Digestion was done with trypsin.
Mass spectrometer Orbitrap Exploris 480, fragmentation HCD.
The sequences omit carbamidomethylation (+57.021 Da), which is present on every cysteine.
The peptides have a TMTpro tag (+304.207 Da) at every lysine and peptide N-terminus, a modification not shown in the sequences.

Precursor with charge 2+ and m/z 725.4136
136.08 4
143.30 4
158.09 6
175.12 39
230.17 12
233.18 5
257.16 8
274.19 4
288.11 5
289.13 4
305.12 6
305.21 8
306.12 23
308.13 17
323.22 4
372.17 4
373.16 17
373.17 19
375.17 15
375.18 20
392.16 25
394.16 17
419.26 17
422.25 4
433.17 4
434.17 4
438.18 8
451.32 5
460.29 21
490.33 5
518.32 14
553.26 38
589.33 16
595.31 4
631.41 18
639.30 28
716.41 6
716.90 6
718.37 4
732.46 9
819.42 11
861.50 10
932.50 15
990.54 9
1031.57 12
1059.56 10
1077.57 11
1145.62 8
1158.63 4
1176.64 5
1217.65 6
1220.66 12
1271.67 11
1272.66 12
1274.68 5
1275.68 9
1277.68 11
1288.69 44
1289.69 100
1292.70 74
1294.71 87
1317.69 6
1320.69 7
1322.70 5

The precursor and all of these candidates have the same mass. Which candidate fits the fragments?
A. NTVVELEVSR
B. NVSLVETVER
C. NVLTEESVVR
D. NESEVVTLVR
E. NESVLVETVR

The answer is C. Matched b and y ions per candidate: 3 for A, 5 for B, 16 for C, 5 for D and 5 for E.

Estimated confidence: 0.99
Identified fragments:
* 158.09 = y1-NH3
* 175.12 = y1
* 257.16 = y2-NH3
* 274.19 = y2
* 305.21 = cleaved tag
* 419.26 = b1
* 460.29 = y4
* 490.33 = a2
* 518.32 = b2
* 589.33 = y5
* 631.41 = b3
* 716.41 = precursor-H2O++
* 716.90 = precursor-NH3++
* 718.37 = y6
* 732.46 = b4
* 819.42 = y7
* 861.50 = b5
* 932.50 = y8
* 990.54 = b6
* 1031.57 = y9
* 1059.56 = b7-H2O
* 1077.57 = b7
* 1158.63 = b8-H2O
* 1176.64 = b8